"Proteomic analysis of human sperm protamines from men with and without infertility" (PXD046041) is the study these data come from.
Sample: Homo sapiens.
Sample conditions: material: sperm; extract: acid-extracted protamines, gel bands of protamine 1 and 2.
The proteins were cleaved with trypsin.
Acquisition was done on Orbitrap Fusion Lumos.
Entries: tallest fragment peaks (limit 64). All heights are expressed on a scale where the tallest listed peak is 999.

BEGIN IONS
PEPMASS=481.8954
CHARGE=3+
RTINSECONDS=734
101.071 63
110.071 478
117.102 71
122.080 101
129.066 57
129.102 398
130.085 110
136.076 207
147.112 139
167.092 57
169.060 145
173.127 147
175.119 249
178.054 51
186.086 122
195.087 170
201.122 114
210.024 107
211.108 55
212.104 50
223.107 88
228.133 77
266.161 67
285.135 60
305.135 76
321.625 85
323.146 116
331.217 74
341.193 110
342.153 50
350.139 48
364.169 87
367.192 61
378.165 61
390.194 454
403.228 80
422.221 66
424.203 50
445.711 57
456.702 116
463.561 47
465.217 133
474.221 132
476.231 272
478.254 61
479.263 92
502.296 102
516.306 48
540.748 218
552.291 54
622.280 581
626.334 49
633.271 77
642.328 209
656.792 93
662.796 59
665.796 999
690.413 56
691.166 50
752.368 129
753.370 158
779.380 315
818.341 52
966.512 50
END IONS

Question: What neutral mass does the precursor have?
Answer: In daltons, 1442.664, from (m/z − 1.00728) × 3.

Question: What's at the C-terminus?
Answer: Arginine, written R.

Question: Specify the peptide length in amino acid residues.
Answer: A total of 12 residues.

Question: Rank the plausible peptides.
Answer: {"ISYQ[Deamidated]SSSTEERR": 0.99}

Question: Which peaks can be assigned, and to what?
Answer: imm(Y) at 136.076, a2 at 173.127, y1 at 175.119, b2 at 201.122, y2 at 331.217, y7-17^2+ at 424.203, y8^2+ at 476.231, y9^2+ at 540.748, y10^2+ at 622.280, y11-18^2+ at 656.792, y11^2+ at 665.796

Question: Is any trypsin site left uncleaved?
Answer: It contains 1, located after R11.

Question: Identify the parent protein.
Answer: Semenogelin-2 (SEMG2, Q02383), residues 406 to 417; number of other genes with the same peptide: 1.

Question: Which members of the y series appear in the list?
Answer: y1, y2, y8, y9, y10 and y11.